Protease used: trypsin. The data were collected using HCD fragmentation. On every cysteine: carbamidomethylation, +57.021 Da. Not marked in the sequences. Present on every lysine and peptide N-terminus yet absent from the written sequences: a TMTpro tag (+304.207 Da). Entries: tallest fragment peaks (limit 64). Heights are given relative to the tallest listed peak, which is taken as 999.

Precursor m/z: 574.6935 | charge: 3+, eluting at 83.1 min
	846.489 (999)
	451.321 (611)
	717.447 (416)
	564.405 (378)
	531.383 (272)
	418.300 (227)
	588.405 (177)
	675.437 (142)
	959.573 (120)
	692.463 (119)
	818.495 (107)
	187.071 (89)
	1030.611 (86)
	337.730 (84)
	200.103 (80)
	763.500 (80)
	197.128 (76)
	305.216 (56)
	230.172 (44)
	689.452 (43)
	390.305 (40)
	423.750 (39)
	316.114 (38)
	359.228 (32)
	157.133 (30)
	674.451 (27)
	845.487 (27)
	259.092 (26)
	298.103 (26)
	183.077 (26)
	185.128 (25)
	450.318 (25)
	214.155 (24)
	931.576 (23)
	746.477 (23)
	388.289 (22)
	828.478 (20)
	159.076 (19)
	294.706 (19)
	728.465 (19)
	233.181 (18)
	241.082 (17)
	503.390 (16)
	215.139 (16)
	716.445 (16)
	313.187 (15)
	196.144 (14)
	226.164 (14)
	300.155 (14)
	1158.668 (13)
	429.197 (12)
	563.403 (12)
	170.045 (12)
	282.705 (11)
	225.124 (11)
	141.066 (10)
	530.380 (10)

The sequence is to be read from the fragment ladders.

For precursor m/z 574.6935 and charge 3+: neutral mass 1721.059 Da.

y series from the C-terminal end, starting value H2O + H+ (19.018):
y1 451.321: +432.303 = K(+304.21)
y2 564.405: +113.084 = L/I
y3 692.463: +128.058 = Q
y4 763.500: +71.037 = A
MH+ - last y ion: 958.57 = a stretch of undetermined residues

Reading from the N-terminal end, the b series starts at a proton (1.007):
b1 418.300: +417.293 = L/I with the terminal +304.21
b2 531.383: +113.083 = L/I
b3 588.405: +57.022 = G
b4 717.447: +129.042 = E
b5 846.489: +129.042 = E
b6 959.573: +113.084 = L/I
b7 1030.611: +71.038 = A
b8 1158.668: +128.057 = Q
From the final b ion to the whole peptide (MH+ minus water): 545.39 = a mass that would fit K(+304.21) + L/I

The peptide assignment is LIGEELAQLK, for which the calculated mass is 1721.058 Da. These steps cannot tell L from I.

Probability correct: 99%
Fragment ions: 157.133 -> LA-CO internal; 159.076 -> GE-CO internal; 185.128 -> LA internal; 187.071 -> GE internal; 200.103 -> AQ internal; 226.164 -> y1^2; 241.082 -> EE-H2O internal; 259.092 -> EE internal; 282.705 -> y2^2; 298.103 -> GEE-H2O internal; 300.155 -> IGE internal; 305.216 -> tag ion; 313.187 -> LAQ internal; 316.114 -> GEE internal; 390.305 -> a1; 418.300 -> b1; 429.197 -> IGEE internal; 451.321 -> y1; 503.390 -> a2; 531.383 -> b2; 564.405 -> y2; 588.405 -> b3; 674.451 -> y3-H2O; 675.437 -> y3-NH3; 689.452 -> a4; 692.463 -> y3; 717.447 -> b4; 746.477 -> y4-NH3; 763.500 -> y4; 818.495 -> a5; 828.478 -> b5-H2O; 846.489 -> b5; 931.576 -> a6; 959.573 -> b6; 1030.611 -> b7; 1158.668 -> b8